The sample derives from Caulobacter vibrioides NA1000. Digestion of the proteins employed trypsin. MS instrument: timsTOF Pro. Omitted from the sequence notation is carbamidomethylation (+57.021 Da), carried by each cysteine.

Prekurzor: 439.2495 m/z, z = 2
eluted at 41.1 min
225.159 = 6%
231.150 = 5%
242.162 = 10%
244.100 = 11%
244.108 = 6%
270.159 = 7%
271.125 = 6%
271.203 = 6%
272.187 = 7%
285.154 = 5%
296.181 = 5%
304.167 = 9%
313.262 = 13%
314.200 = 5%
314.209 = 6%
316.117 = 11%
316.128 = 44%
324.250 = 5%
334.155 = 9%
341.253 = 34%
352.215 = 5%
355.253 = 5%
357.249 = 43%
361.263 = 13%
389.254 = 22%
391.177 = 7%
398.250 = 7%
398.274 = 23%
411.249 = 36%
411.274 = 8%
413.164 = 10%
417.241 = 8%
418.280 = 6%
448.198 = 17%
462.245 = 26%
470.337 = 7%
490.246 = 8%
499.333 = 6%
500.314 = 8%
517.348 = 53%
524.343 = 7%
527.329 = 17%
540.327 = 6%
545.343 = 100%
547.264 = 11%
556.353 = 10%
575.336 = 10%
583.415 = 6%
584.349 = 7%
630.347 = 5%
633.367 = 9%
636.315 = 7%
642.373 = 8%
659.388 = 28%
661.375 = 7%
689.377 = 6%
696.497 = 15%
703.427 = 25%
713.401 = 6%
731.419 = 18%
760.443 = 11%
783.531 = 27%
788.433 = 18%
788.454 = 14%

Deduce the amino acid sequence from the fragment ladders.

Precursor (2+) at m/z 439.2495: neutral mass 876.484 Da.

Stepping through the b ions from the N-terminus, beginning from a proton (1.007):
b ion 341.253: +340.246 = a gap (residues unknown)
b ion 398.274: +57.021 = G
b ion 545.343: +147.069 = F
b ion 731.419: +186.076 = W
b ion 788.454: +57.035 = G
MH+ minus water minus the last b ion: 71.03 = A

Result: <gap 340.246>GFWGA, incomplete where a mass is shown.

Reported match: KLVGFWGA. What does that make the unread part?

KLV weighs 340.247, for the gap of 340.246.
The whole peptide comes to 876.486 Da, against 876.484 measured.

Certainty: secure
Explained peaks: 225.159 = b2-NH3, 304.167 = int VGF, 313.262 = a3, 341.253 = b3, 391.177 = int GFW, 398.274 = b4, 448.198 = int GFWG, 490.246 = int VGFW, 517.348 = a5, 527.329 = b5-H2O, 545.343 = b5, 636.315 = y6, 703.427 = a6, 713.401 = b6-H2O, 731.419 = b6, 760.443 = a7, 788.454 = b7